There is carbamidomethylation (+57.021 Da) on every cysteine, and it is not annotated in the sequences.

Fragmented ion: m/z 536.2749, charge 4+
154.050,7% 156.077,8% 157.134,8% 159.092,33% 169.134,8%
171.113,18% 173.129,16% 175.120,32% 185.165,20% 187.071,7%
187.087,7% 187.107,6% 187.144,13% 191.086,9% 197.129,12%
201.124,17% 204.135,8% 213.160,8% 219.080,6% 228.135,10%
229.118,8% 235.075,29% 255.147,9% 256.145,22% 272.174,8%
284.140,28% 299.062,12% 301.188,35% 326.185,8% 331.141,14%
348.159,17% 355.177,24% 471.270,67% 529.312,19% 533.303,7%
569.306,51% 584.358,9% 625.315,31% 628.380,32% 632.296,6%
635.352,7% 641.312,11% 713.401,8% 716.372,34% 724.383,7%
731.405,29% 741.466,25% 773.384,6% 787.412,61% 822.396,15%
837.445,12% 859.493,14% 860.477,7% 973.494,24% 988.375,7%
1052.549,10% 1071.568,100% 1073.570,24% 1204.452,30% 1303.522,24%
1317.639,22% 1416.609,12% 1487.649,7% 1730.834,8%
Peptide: LGLGAGENLN[+0.9840]EHVVGHGWPGK (70%); else LGLGAGEN[+0.9840]LNEHVVGHGWPGK (10%)
These differ only in where the modification sits.
What each peak is for the first candidate: 159.092 immonium W; 171.113 b2; 187.107 y2-17; 204.135 y2; 301.188 y3; 837.445 y8; 1073.570 y10; 1317.639 y12; 1730.834 y16

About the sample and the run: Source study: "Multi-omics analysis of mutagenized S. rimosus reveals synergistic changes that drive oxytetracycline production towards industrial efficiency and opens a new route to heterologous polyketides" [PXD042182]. Source organism: Streptomyces rimosus subsp. rimosus. Conditions of this sample: material: cells. Enzymatic digestion was performed using trypsin. What were the spectra measured on? Q Exactive HF. Fragments with a clear isotope pattern were recalculated as singly charged ions.